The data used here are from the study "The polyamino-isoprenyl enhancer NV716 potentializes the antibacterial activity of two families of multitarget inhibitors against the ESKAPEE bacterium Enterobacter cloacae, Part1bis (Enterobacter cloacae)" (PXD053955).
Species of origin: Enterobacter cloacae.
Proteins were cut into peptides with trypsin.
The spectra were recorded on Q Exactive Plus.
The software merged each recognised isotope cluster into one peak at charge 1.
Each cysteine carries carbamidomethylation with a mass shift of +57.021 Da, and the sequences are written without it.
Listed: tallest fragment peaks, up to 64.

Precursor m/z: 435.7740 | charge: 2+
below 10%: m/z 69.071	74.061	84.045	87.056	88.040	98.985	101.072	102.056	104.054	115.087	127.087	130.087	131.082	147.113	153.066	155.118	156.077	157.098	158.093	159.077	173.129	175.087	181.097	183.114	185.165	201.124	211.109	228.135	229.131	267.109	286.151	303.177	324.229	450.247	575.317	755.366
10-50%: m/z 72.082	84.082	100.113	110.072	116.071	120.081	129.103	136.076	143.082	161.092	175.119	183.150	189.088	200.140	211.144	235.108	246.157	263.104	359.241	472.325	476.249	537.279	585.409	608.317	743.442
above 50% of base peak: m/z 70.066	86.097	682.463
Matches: {"STPLLIAR": "99%"}
Modified residues: none; Matched intensity: 48%; Cleavages seen: 6 of 7; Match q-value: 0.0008
Marked peaks: immonium L/I (86.097); y6 (682.463); immonium P (70.066); y4 (472.325); internal PL-CO (183.150); y5 (585.409); y1 (175.119); a2 (161.092); internal PL (211.144); y2 (246.157); y3 (359.241); b2 (189.088); immonium T (74.061); y1-NH3 (158.093); internal PLL (324.229); y2-NH3 (229.131)